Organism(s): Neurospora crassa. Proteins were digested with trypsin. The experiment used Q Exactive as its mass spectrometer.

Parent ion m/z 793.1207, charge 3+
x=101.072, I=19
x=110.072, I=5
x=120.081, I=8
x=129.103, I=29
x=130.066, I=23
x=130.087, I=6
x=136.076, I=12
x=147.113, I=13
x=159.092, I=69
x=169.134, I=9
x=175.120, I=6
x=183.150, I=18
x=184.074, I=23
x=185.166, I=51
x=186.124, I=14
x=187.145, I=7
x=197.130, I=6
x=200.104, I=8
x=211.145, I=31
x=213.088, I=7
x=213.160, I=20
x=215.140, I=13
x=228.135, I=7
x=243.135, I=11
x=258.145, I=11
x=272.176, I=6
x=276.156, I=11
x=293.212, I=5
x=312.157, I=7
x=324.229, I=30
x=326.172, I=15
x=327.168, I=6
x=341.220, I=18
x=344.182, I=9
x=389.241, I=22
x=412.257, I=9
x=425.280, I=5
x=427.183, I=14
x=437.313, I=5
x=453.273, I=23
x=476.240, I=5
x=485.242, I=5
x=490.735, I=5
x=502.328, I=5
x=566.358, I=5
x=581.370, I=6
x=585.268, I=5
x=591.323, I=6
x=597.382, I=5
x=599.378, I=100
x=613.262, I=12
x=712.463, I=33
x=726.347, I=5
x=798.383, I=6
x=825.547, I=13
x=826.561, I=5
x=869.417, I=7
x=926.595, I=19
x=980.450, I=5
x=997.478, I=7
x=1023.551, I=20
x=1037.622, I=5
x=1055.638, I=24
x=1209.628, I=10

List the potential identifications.
LVQAGKPVDDWIETLLPLLEK
P(correct): 99%

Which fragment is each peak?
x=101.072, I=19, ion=immonium Q
x=110.072, I=5, ion=unassigned
x=120.081, I=8, ion=unassigned
x=129.103, I=29, ion=y1-H2O+
x=130.066, I=23, ion=y2-NH3++
x=130.087, I=6, ion=y1-NH3+
x=136.076, I=12, ion=unassigned
x=147.113, I=13, ion=y1+
x=159.092, I=69, ion=immonium W
x=169.134, I=9, ion=int. PV-CO
x=175.120, I=6, ion=unassigned
x=183.150, I=18, ion=int. LP-CO
x=184.074, I=23, ion=unassigned
x=185.166, I=51, ion=a2+
x=186.124, I=14, ion=int. GK
x=187.145, I=7, ion=int. TL-CO
x=197.130, I=6, ion=int. PV
x=200.104, I=8, ion=int. QA
x=211.145, I=31, ion=int. LP
x=213.088, I=7, ion=unassigned
x=213.160, I=20, ion=b2+
x=215.140, I=13, ion=int. TL
x=228.135, I=7, ion=int. VQ
x=243.135, I=11, ion=int. IE
x=258.145, I=11, ion=y2-H2O+
x=272.176, I=6, ion=unassigned
x=276.156, I=11, ion=y2+
x=293.212, I=5, ion=unassigned
x=312.157, I=7, ion=int. PVD
x=324.229, I=30, ion=int. LLP
x=326.172, I=15, ion=int. IET-H2O
x=327.168, I=6, ion=unassigned
x=341.220, I=18, ion=b3+
x=344.182, I=9, ion=int. IET
x=389.241, I=22, ion=y3+
x=412.257, I=9, ion=b4+
x=425.280, I=5, ion=int. TLLP
x=427.183, I=14, ion=int. PVDD
x=437.313, I=5, ion=int. LLPL
x=453.273, I=23, ion=int. PLLE
x=476.240, I=5, ion=unassigned
x=485.242, I=5, ion=unassigned
x=490.735, I=5, ion=unassigned
x=502.328, I=5, ion=y4+
x=566.358, I=5, ion=unassigned
x=581.370, I=6, ion=y5-H2O+
x=585.268, I=5, ion=unassigned
x=591.323, I=6, ion=unassigned
x=597.382, I=5, ion=unassigned
x=599.378, I=100, ion=y5+
x=613.262, I=12, ion=int. PVDDW
x=712.463, I=33, ion=y6+
x=726.347, I=5, ion=int. PVDDWI
x=798.383, I=6, ion=unassigned
x=825.547, I=13, ion=y7+
x=826.561, I=5, ion=unassigned
x=869.417, I=7, ion=unassigned
x=926.595, I=19, ion=y8+
x=980.450, I=5, ion=unassigned
x=997.478, I=7, ion=unassigned
x=1023.551, I=20, ion=b10+
x=1037.622, I=5, ion=y9-H2O+
x=1055.638, I=24, ion=y9+
x=1209.628, I=10, ion=b11+

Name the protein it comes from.
6-phosphogluconate dehydrogenase, decarboxylating (ppm-2, Q7SFZ4), residues 76 to 96.

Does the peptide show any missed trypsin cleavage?
The peptide contains none.